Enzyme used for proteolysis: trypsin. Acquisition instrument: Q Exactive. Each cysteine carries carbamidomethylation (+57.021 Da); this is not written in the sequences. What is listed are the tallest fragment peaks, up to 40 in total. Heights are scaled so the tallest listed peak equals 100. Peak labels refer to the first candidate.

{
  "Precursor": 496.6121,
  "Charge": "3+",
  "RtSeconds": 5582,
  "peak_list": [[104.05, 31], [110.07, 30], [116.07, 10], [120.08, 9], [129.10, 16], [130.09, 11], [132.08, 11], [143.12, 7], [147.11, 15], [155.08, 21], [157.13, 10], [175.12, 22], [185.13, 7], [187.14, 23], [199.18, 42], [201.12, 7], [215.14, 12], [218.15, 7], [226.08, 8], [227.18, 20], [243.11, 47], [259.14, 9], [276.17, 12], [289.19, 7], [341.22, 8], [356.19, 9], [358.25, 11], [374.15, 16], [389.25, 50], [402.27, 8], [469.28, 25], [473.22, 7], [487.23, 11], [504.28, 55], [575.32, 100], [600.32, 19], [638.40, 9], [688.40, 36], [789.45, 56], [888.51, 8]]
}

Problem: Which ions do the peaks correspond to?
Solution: y5 = 575.32, y7 = 789.45, y4 = 504.28, y3 = 389.25, internal NQ = 243.11, a2 = 199.18, y6 = 688.40, M immonium = 104.05, b4 = 469.28, internal TL-CO = 187.14, y1 = 175.12, b2 = 227.18, b5 = 600.32, internal NQM = 374.15, y2 = 276.17, internal TL = 215.14, internal INQM = 487.23, internal LA-CO = 157.13, internal INQ = 356.19, y2-NH3 = 259.14, y8 = 888.51, b3 = 341.22, internal VT = 201.12, internal LA = 185.13, internal NQMV = 473.22

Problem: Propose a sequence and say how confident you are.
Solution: IINQMVTLADLTR
Certainty: 99%

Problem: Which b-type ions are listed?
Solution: b2, b3, b4 and b5.